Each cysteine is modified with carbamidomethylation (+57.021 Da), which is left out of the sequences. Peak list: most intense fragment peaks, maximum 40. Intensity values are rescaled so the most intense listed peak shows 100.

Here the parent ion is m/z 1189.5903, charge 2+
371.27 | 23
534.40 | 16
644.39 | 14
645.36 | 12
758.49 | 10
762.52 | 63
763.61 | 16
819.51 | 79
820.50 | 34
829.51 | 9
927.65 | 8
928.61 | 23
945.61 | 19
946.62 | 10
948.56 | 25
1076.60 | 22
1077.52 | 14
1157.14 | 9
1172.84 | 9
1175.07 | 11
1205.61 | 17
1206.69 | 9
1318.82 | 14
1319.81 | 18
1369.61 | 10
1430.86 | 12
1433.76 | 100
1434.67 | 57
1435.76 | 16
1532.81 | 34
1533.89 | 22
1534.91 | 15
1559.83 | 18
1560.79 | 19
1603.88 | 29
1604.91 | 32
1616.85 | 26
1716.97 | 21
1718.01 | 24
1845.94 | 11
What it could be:
#1 EAFSNIIAVDLEQEGPMYPVR (confidence 0.99)
Mods: none; Chemical formula: C106H164N26O34S; Calculated mass: 2377.1624 Da; Mass error: +1.5 ppm; Share of listed intensity explained: 88%; Bonds covered: 12 of 20; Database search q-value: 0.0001; Organism: Trypanosoma brucei
Fragment annotation: 371.27 y3, 534.40 y4, 762.52 y6, 819.51 y7, 948.56 y8, 1076.60 y9, 1205.61 y10, 1318.82 y11, 1433.76 y12, 1532.81 y13, 1603.88 y14, 1716.97 y15, 945.61 b9, 1430.86 b13, 1559.83 b14, 1616.85 b15, 644.39 b6-H2O, 758.49 b7-NH3, 829.51 b8-NH3, 927.65 b9-H2O, 928.61 b9-NH3, 763.61 y6 isotope, 820.50 y7 isotope, 946.62 b9 isotope, 1077.52 y9 isotope, 1206.69 y10 isotope, 1434.67 y12 isotope, 1533.89 y13 isotope, 1560.79 b14 isotope, 1604.91 y14 isotope, 1718.01 y15 isotope

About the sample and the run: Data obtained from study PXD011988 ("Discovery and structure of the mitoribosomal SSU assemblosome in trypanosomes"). Derived from Trypanosoma brucei brucei TREU927. Sample conditions: strain: TREU927; material: affinity-purified mitoribosomal small subunit assembly intermediate. Digestion enzyme: trypsin. The instrument used was LTQ Orbitrap Elite. MS2 resolution: low (0.5 m/z tolerance).